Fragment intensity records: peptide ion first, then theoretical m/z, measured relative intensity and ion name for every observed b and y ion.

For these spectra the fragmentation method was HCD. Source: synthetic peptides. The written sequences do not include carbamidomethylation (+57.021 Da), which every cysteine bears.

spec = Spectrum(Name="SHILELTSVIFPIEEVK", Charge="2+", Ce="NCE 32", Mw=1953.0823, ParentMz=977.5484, mz=[147.113,225.098,246.181,338.182,375.224,451.266,504.266,580.309,693.393,714.403,794.441,861.472,881.473,974.556,980.541,1073.624,1093.625,1160.656,1261.704,1374.788,1503.830,1616.915], abundance=[9,100,5,79,3,21,7,34,18,44,7,26,4,19,4,7,11,13,15,13,8,12], ion=["y1","b2","y2","b3","y3","b4","y4","b5","b6","y6","b7","y7","b8","y8","b9","y9","b10","y10","y11","y12","y13","y14"])

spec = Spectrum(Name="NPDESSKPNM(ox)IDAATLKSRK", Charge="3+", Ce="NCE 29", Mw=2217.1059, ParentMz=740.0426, mz=[147.113,212.103,327.130,366.740,390.246,437.777,456.173,518.341,558.735,630.237,631.425,708.309,730.898,732.473,794.946,803.510,838.462,881.978,946.499,989.574,1004.012], abundance=[9,30,9,13,13,24,18,15,12,10,12,10,100,22,19,17,26,52,34,34,44], ion=["y1","b2","b3","y6^2+","y3","y8^2+","b4","y4","b10^2+","b6","y5","b13^2+","y13^2+","y6","y14^2+","y7","y15^2+","y16^2+","y17^2+","y9","y18^2+"])

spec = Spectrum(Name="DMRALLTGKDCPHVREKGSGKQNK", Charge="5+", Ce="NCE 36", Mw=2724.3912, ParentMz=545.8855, mz=[131.081,147.113,202.092,237.610,240.133,247.075,261.156,287.669,294.152,331.185,350.694,359.696,389.214,401.218,403.176,423.743,456.588,474.213,488.939,493.776,532.266,542.283,551.290,566.315,574.331,580.625,584.299,587.297,615.849,623.323,627.314,642.331,670.012,676.013,684.379,700.381,713.708,718.384,732.905,737.037,779.735,797.895,801.429,812.920,858.450,870.434], abundance=[2,19,3,4,4,1,17,1,6,3,3,3,6,5,11,2,5,34,6,2,2,41,7,4,4,16,4,100,7,15,6,41,11,41,9,37,6,7,20,2,2,4,4,10,3,16], ion=["y2^2+","y1","b3^2+","b4^2+","y7^3+","b2","y2","y5^2+","b5^2+","y6^2+","b6^2+","y7^2+","y3","b7^2+","b3","y8^2+","y12^3+","b4","y13^3+","b9^2+","b14^3+","y14^3+","b10^2+","y10^2+","y5","y15^3+","b15^3+","b5","y11^2+","y16^3+","b16^3+","y17^3+","b17^3+","y18^3+","y12^2+","b6","y19^3+","y7","y13^2+","b20^3+","b21^3+","b14^2+","b7","y14^2+","b8","y15^2+"])